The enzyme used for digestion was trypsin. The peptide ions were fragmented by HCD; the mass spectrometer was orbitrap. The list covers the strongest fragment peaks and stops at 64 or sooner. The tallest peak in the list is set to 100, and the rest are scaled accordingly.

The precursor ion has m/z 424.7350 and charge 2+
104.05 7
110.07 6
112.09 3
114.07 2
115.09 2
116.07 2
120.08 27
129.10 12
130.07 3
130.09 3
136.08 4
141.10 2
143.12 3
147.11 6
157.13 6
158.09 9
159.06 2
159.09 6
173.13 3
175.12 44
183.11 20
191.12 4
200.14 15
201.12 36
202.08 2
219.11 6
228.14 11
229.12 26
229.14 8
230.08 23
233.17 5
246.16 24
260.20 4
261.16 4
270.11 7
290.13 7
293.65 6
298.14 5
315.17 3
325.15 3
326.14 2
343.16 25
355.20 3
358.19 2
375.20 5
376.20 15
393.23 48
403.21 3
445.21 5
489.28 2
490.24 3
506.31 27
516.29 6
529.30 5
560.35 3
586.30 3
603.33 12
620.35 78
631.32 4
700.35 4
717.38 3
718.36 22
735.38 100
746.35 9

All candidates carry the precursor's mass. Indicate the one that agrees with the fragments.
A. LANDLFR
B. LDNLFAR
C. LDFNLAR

Best fit: B
Counting the matched b and y ions gives 2 for A, 8 for B and 6 for C.

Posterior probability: 0.99
Peak assignments:
mz,ion
112.09,R-17 immonium
120.08,F immonium
158.09,y(1)-17
175.12,y(1)
191.12,int(FA-28)
200.14,int(NL-28)
201.12,a(2)
202.08,int(DN-28)
219.11,int(FA)
228.14,int(NL)
229.12,b(2)
230.08,int(DN)
233.17,int(LF-28)
246.16,y(2)
261.16,int(LF)
315.17,a(3)
325.15,b(3)-18
326.14,b(3)-17
343.16,b(3)
375.20,int(NLF)
376.20,y(3)-17
393.23,y(3)
489.28,y(4)-17
506.31,y(4)
603.33,y(5)-17
620.35,y(5)
717.38,y(6)-18
718.36,y(6)-17
735.38,y(6)